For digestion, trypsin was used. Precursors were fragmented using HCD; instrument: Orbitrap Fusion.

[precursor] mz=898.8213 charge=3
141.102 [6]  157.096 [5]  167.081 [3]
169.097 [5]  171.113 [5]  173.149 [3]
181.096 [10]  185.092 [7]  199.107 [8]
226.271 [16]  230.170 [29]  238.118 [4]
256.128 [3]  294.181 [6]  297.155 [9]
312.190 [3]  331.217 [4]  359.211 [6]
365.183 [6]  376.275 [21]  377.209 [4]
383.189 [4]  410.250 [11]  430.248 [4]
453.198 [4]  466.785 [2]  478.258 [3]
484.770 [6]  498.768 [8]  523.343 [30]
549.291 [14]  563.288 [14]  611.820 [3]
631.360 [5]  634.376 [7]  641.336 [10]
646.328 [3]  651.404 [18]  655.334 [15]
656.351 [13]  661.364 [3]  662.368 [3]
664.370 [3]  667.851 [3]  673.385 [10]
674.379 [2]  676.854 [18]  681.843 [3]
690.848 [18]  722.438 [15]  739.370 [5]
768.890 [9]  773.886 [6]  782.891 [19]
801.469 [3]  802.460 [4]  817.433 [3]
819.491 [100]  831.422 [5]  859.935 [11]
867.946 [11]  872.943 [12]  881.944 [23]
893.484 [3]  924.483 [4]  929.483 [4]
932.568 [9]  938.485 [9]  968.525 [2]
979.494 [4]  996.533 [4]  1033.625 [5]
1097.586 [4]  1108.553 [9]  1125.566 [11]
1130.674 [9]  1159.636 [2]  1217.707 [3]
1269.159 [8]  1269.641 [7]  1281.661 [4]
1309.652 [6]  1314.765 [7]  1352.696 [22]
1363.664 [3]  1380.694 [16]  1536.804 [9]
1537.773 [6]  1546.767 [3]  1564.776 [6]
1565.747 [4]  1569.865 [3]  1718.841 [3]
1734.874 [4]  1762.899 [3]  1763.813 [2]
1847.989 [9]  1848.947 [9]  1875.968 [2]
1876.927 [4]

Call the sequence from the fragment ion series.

Precursor record: m/z 898.8213 | charge 3+ | neutral mass 2693.442 Da.

y series read C-terminus first; origin at water plus a proton (19.018):
y1 376.275: +357.257 = K(+229.16)
y2 523.343: +147.068 = F
y3 651.404: +128.061 = Q
y4 722.438: +71.034 = A
y5 819.491: +97.053 = P
y6 932.568: +113.077 = L/I
y7 1033.625: +101.057 = T
y8 1130.674: +97.049 = P
y9 1217.707: +87.033 = S
y10 1314.765: +97.058 = P
From the final y ion to the whole peptide (MH+): 1379.68 = an unassigned stretch

In the b series, reading runs from the N-terminus and begins at a proton (1.007):
b1 359.211: +358.204 = E with the terminal +229.16
b2 430.248: +71.037 = A
b4 673.385: +243.137 = a gap that may be R + S (this step gives no order)
b ion 996.533: +323.148 = a gap that may be H + W (this step gives no order)
b ion 1125.566: +129.033 = E
b ion 1309.652: +184.086 = a gap that may be P + S (this step gives no order)
b ion 1380.694: +71.042 = A
b ion 1564.776: +184.082 = a gap that may be P + S (this step gives no order)
b ion 1875.968: +311.192 = an unassigned stretch

What the steps support is (tmt)-EA<gap 243.137><gap 323.148>E<gap 184.086>APSPTLPAQFK(tmt); they leave the rest open. Mass does not tell L from I, so L stands for either.

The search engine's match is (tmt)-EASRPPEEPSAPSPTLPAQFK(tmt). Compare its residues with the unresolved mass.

- SR: calculated 243.133, observed 243.137
- PPE: calculated 323.148, observed 323.148
- PS: calculated 184.085, observed 184.086
The whole peptide comes to 2693.443 Da, against 2693.442 measured.

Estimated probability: 0.99
Fragment annotation: y5 (819.49), y2 (523.34), whole tag (230.17), b15(2+) (881.94), a11 (1352.70), y1 (376.28), b13(2+) (782.89), y3 (651.40), b11(2+) (690.85), b11 (1380.69), b10(2+) (655.33), y4 (722.44), b8(2+) (563.29), b4-NH3 (656.35), b15-H2O(2+) (872.94), b8 (1125.57), y5(2+) (410.25), PT-H2O internal (181.10), b4 (673.39), b8-NH3 (1108.55), b16(2+) (938.49), y8 (1130.67), PAQ internal (297.16), y6 (932.57), PT internal (199.11), b7(2+) (498.77), y10 (1314.77), y3-NH3 (634.38), PS internal (185.09), PTL-H2O internal (294.18), b10 (1309.65), AP-CO internal (141.10), b1 (359.21), b13-H2O(2+) (773.89), b13 (1564.78), PT-CO internal (171.11), AP internal (169.10), y7 (1033.63), b14(2+) (831.42), PS-CO internal (157.10), b12(2+) (739.37), PPEE internal (453.20), a15 (1734.87), b2 (430.25), PSPT internal (383.19), PSA-H2O internal (238.12), a10 (1281.66), y5-NH3 (802.46), b5-NH3(2+) (377.21), b16-H2O(2+) (929.48), b7-NH3 (979.49), a1 (331.22), b7 (996.53), y13 (1569.87), b9(2+) (611.82), b11-NH3 (1363.66), y9 (1217.71), b11-H2O(2+) (681.84), b15 (1762.90), PSA internal (256.13), PTL internal (312.19), b10-H2O(2+) (646.33), b13-H2O (1546.77), PS-H2O internal (167.08), b16 (1875.97), y6(2+) (466.79), y20-H2O(2+) (1159.64)